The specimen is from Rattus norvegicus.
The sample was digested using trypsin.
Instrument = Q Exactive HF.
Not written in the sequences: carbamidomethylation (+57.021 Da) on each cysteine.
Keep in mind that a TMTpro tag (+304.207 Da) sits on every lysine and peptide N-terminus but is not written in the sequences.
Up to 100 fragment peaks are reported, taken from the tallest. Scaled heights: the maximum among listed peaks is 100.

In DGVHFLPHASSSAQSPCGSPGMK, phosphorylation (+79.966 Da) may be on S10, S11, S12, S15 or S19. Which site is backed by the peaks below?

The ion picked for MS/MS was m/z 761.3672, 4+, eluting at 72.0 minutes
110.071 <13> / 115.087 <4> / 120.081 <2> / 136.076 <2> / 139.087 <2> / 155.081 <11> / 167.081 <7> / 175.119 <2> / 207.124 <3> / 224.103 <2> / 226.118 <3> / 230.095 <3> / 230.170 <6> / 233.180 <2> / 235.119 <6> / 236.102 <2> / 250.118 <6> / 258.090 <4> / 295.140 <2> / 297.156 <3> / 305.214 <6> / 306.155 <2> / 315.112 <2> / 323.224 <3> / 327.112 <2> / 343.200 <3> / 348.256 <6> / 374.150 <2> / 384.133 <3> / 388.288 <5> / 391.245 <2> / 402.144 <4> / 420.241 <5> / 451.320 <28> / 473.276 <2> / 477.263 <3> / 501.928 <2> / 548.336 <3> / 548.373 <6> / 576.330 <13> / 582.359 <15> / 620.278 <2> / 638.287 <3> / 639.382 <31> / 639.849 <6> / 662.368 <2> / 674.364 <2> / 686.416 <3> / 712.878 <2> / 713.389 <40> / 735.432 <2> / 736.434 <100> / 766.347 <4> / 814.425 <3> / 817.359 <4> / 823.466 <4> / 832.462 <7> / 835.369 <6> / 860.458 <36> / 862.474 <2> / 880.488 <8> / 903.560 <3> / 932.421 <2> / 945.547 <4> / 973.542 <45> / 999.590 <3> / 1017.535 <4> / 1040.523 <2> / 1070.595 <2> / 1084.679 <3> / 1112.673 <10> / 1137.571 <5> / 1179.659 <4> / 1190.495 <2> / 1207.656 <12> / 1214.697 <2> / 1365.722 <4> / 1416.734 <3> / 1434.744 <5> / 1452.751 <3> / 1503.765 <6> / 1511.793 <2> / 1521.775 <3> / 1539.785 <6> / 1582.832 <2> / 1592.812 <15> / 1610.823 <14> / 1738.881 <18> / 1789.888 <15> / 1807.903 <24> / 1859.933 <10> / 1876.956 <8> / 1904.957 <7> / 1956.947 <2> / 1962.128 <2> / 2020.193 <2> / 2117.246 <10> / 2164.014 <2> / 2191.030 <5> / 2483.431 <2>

On the basis of b12 at 1539.785, b13 at 1610.823 and b14 at 1738.881, the site that fits is S15, not S12. Placement on S15 fits b12 at 1539.785, b13 at 1610.823 and b14 at 1738.881; placement on S11 does not. The signal assigned to y5 at 823.466, y6 at 880.488 and y8 at 1137.571 is compatible with S15 and not with S19. Site = S15; peptide = DGVHFLPHASSSAQS[Phospho]PCGSPGMK.

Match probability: 98%
Fragment matches:
m/z 736.434: y4
m/z 973.542: b6
m/z 713.389: b4
m/z 860.458: b5
m/z 639.382: y3
m/z 451.320: y1
m/z 1807.903: b15-H3PO4
m/z 1738.881: b14
m/z 1592.812: b13-H2O
m/z 582.359: y2
m/z 1610.823: b13
m/z 110.071: immonium H
m/z 576.330: b3
m/z 1207.656: b8
m/z 155.081: internal PG
m/z 880.488: y6
m/z 1904.957: b16-H3PO4
m/z 832.462: a5
m/z 235.119: internal PH
m/z 1539.785: b12
m/z 639.849: b9^2
m/z 305.214: intact tag
m/z 420.241: b1
m/z 1434.744: b11-H2O
m/z 1137.571: y8
m/z 823.466: y5
m/z 258.090: internal PC
m/z 1365.722: b10
m/z 1179.659: a8
m/z 945.547: a6
m/z 402.144: internal PCGS
m/z 207.124: internal PH-CO
m/z 1521.775: b12-H2O
m/z 230.095: internal PC-CO
m/z 548.336: a3
m/z 477.263: b2
m/z 1452.751: b11
m/z 862.474: y6-H2O
m/z 1070.595: b7
m/z 1582.832: a13
m/z 315.112: internal PCG
m/z 120.081: immonium F
m/z 674.364: b10-H2O^2
m/z 1511.793: a12
m/z 1040.523: y7
m/z 306.155: internal PHA